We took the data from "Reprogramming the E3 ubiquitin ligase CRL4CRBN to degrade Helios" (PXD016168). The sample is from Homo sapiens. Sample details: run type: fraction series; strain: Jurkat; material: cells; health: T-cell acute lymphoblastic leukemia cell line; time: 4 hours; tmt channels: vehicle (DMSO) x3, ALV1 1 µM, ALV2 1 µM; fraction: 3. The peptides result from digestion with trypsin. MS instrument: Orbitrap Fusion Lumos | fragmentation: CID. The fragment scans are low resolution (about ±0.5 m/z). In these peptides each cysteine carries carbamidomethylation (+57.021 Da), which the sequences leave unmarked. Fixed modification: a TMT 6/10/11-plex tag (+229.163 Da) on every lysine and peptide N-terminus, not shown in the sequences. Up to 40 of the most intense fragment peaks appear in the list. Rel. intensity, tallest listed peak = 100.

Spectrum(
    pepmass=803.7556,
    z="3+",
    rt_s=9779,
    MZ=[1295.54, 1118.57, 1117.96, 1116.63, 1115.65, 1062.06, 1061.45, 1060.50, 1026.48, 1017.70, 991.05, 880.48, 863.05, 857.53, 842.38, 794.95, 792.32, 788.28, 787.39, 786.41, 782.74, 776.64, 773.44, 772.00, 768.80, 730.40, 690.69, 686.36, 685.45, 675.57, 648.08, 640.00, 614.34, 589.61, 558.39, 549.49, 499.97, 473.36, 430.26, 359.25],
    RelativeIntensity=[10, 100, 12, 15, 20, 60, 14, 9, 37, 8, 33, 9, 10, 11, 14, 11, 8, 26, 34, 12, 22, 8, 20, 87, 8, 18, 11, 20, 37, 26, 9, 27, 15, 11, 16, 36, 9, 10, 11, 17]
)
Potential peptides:
1) LATVAPM(ox)SVYACLGNDAAAIR, high, 90%
Chemical formula: C101[13C]4H174N27[15N]O32S2
Calculated mass: 2408.2395 Da
Error: +2.3 ppm
Backbone bonds with an ion: 11 of 20
Protein match: Nucleoporin NUP188 (NUP188, Q5SRE5)
Species: Homo sapiens
Fragment ions:
y3 359.25
y4 430.26
b4 614.34
b10^2 640.00
y12^2 648.08
b11^2 675.57
b5 685.45
b5 M+1 686.36
y7 730.40
y8 787.39
y16^2 863.05
b18^2 1026.48
y10 1060.50
b19^2 1061.45
b9 1115.65
b9 M+1 1116.63
b20^2 1118.57